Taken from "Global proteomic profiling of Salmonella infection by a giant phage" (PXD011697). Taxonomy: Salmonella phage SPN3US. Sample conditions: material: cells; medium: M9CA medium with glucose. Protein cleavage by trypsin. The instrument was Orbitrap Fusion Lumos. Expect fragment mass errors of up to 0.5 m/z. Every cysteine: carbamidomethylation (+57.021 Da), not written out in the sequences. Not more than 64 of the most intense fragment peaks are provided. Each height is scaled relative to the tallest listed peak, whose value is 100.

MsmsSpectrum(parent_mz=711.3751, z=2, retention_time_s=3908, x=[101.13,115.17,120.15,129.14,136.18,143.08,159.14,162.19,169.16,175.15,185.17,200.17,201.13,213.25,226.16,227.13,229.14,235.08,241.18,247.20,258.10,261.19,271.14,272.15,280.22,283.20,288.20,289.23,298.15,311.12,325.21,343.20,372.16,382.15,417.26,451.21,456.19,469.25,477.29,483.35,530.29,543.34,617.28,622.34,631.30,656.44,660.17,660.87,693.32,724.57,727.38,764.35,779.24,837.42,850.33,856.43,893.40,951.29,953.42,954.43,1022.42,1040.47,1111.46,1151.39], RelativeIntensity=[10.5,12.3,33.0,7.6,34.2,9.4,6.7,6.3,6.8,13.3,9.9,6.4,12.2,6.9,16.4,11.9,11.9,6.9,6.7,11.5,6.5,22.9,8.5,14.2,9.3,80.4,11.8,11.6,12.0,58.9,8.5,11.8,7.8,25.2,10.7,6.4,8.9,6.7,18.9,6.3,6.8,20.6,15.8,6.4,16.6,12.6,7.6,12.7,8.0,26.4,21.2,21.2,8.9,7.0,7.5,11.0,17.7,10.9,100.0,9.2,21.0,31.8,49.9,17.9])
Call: FYASPEALSLAPR
ID confidence: high, 99%
Next best: none
Mass error: +0.4 ppm; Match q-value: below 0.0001
What each peak is:
  175.15 y1
  272.15 y2
  343.20 y3
  456.19 y4
  543.34 y5
  656.44 y6
  727.38 y7
  856.43 y8
  953.42 y9
  477.29 y9 2+
  1040.47 y10
  1111.46 y11
  311.12 b2
  382.15 b3
  469.25 b4
  325.21 y3-H2O
  451.21 b4-H2O
  283.20 a2
  136.18 immonium Y
  954.43 y9 isotope